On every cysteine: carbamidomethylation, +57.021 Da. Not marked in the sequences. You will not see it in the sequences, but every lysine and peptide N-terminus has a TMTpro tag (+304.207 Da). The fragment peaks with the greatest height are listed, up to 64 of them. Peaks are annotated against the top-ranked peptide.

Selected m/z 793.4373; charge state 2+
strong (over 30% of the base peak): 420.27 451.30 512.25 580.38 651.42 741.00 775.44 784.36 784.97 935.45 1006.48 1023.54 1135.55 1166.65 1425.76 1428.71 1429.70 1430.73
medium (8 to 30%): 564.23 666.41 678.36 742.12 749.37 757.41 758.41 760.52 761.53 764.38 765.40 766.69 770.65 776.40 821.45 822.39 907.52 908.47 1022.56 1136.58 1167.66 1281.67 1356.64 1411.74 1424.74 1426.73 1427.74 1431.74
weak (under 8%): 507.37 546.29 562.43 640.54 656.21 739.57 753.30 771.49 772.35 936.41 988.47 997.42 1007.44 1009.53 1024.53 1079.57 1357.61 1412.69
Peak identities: 451.30 -> y1, 580.38 -> y2, 651.42 -> y3, 764.38 -> y4, 821.45 -> y5, 908.47 -> y6, 1022.56 -> y7, 512.25 -> y7++, 1079.57 -> y8, 1166.65 -> y9, 420.27 -> b1, 507.37 -> b2, 564.23 -> b3, 678.36 -> b4, 765.40 -> b5, 935.45 -> b7, 1006.48 -> b8, 1135.55 -> b9, 562.43 -> y2-H2O, 546.29 -> b3-H2O, 988.47 -> b8-H2O, 907.52 -> a7, 784.36 -> precursor-H2O++, 936.41 -> b7 isotope, 1007.44 -> b8 isotope, 1136.58 -> b9 isotope, 1167.66 -> y9 isotope
Top candidate: DSGNSGLAEK (99%)
Chemical formula: C54[13C]14H114N14[15N]4O24
Monoisotopic mass: 1584.8604 Da
Precursor error: -0.3 ppm
Source protein: Intraflagellar transport protein 172 homolog (IFT172, Q9UG01)
Location: 1304-1313
Organism: Homo sapiens
Measured neutral mass: 1584.860 Da
Order not fixed by the main ion series: none

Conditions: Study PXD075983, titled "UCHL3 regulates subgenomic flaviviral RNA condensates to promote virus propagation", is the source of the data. Species sampled: Homo sapiens. Experimental condition: strain: HEK293; material: streptavidin pulldown of cell lysate; extract: biotinylated proteins (BASU proximity labelling, streptavidin enrichment); mixed conditions: ZIKV sfRNA-BoxB or control RNA motif, Zika virus or mock infection. Protease for the digest: trypsin. How were the spectra acquired? On Q Exactive HF, using CID. Low-resolution MS/MS; allow 0.5 m/z on fragment masses.